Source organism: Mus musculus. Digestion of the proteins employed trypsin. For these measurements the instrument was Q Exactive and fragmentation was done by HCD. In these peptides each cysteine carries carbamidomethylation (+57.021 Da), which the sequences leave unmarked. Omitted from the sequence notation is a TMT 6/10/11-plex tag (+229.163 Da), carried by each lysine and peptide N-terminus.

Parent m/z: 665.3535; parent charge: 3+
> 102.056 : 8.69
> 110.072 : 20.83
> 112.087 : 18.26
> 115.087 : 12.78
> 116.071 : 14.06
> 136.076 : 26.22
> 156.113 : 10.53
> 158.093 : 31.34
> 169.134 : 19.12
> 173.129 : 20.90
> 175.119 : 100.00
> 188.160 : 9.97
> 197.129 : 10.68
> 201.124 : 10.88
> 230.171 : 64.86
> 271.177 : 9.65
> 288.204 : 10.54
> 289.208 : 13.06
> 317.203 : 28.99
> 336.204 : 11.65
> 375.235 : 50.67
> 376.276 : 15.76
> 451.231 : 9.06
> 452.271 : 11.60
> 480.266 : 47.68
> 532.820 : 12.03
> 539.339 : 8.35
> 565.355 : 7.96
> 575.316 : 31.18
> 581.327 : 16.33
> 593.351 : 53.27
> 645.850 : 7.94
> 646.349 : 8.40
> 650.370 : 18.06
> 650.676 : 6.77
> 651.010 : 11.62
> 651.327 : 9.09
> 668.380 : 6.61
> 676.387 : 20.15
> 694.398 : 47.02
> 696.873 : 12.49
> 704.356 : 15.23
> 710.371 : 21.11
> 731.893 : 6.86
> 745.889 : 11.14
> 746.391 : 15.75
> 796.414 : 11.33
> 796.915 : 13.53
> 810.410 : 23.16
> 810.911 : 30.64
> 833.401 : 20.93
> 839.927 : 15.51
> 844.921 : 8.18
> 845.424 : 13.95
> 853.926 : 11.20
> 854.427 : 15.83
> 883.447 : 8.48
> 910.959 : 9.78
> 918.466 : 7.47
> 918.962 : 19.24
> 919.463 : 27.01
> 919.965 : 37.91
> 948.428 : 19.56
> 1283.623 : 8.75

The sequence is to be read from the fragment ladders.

The precursor's neutral mass is 1993.039 Da, given m/z 665.3535 and charge 3+.

y ions: C-terminus first, starting mass water plus a proton (19.018):
y1 175.119: +156.101 = R
y2 288.204: +113.085 = L/I
y3 375.235: +87.031 = S
y5 575.316: +200.081 = a gap that may be A + E (this step gives no order)
y6 704.356: +129.040 = E
y7 833.401: +129.045 = E
y8 948.428: +115.027 = D
The gap from the last y ion to the whole peptide (MH+) is 1045.62, which corresponds to an unresolved gap

The b-ion series, read from the N-terminus, with a start of 1.007 (one proton):
b1 317.203: +316.196 = S with the terminal +229.16
b2 480.266: +163.063 = Y
b3 593.351: +113.085 = L/I
b4 694.398: +101.047 = T

The complement of y 948.428 lies 352.23 from b 694.398: an unresolved gap

Reading, N- to C-terminus: SYLT[352.23 Da]DEE[200.081 Da]SLR (unresolved stretches are given as masses). Leu and Ile weigh the same, so both are written L.

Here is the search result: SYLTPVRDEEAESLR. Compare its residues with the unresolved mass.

352.23 = PVR (calculated 352.222)
200.081 = AE (calculated 200.080)
Peptide mass: 1993.032 Da (calculated).

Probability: 0.99
Ions assigned:
- 102.056: E immonium
- 112.087: R-NH3 immonium
- 136.076: Y immonium
- 158.093: y1-NH3
- 169.134: int. PV-CO
- 173.129: int. SL-CO
- 175.119: y1
- 197.129: int. PV
- 201.124: int. SL
- 230.171: intact tag
- 271.177: y2-NH3
- 288.204: y2
- 289.208: a1
- 317.203: b1
- 375.235: y3
- 452.271: a2
- 480.266: b2
- 565.355: a3
- 575.316: y5
- 581.327: b8++
- 593.351: b3
- 645.850: b9++
- 646.349: b9++ 13C
- 676.387: b4-H2O
- 694.398: b4
- 704.356: y6
- 710.371: b10++
- 745.889: b11++
- 746.391: b11++ 13C
- 810.410: b12++
- 810.911: b12++ 13C
- 833.401: y7
- 844.921: b13-H2O++
- 845.424: b13-H2O++ 13C
- 853.926: b13++
- 854.427: b13++ 13C
- 948.428: y8
- 1283.623: y11-NH3